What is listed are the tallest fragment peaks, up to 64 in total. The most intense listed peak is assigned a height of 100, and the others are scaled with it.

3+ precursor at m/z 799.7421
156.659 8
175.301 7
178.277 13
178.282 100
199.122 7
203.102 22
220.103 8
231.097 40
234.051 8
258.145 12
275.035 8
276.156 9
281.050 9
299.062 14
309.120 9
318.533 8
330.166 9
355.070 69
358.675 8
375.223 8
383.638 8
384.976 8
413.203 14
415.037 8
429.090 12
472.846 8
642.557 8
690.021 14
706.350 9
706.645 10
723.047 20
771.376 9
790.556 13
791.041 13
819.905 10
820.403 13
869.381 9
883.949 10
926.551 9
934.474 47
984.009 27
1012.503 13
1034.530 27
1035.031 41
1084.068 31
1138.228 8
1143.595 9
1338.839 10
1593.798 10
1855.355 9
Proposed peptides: {"TEVTVTKVEDRDTVGTQYVEK": "probable"}
Molecular formula: C102H169N27O39
Theoretical neutral mass: 2396.2071 Da
Error: -1.1 ppm
Matched intensity: 44%
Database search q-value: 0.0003
Order taken from the database: T1-E2, V8-Y18, E20-K21
Peaks accounted for: 203.102: a2, 231.097: b2, 258.145: y2-18, 276.156: y2, 330.166: b3, 375.223: y3, 413.203: b4-18, 690.021: y18^3, 723.047: y19^3, 819.905: y14^2, 820.403: y14^2 iso1, 883.949: y15^2, 934.474: y16^2, 984.009: y17^2, 1034.530: y18^2, 1035.031: y18^2 iso1, 1084.068: y19^2

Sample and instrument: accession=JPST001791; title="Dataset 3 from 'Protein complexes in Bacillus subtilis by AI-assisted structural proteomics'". The sample material stems from Bacillus subtilis subsp. subtilis str. 168. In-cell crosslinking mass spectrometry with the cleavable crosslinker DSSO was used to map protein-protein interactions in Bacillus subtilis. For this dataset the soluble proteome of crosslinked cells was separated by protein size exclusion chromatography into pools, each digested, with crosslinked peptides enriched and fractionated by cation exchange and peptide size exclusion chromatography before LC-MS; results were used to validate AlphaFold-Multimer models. Conditions of this sample: strain: 168; material: cells, soluble proteome; treatment: in-cell crosslinking with DSSO; extract: crosslinked peptides enriched by cation exchange and size exclusion chromatography. The protease used was trypsin. Spectra from Orbitrap Fusion Lumos.